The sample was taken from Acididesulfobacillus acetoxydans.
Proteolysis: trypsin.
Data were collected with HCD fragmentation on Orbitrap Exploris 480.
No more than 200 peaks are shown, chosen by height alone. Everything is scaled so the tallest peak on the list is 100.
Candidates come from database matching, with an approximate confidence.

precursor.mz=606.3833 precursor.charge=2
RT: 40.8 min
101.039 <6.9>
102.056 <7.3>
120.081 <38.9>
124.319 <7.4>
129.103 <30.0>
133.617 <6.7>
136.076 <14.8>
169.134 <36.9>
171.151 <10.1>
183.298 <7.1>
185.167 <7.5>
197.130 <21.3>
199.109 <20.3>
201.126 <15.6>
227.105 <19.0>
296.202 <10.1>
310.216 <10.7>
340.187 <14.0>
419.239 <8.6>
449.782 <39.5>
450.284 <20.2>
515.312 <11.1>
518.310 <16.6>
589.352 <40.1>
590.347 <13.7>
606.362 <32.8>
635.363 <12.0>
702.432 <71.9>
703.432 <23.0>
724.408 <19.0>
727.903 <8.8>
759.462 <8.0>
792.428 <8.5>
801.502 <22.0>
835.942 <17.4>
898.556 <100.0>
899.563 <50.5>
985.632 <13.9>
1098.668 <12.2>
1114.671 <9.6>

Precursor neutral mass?
Neutral mass: 1210.752 Da; formula: (m/z − 1.00728) × 2.

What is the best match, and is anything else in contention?
LSLPVLAVRPF 0.99

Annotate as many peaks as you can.
120.081 imm F | 169.134 internal PV-CO | 197.130 internal PV | 201.126 b2 | 296.202 b3-H2O | 310.216 internal LPV | 419.239 y3 | 449.782 y8 2+ | 450.284 y8 2+ iso1 | 518.310 y4 | 589.352 y5 | 702.432 y6 | 703.432 y6 iso1 | 801.502 y7 | 898.556 y8 | 899.563 y8 iso1 | 1098.668 y10

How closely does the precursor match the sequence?
Calc. m/z 606.3792, error +6.8 ppm.

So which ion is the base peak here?
At m/z 898.556 the ion is y8, which denotes the last 8 residues (PVLAVRPF), charge 1+.

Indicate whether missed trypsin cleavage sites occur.
It has none.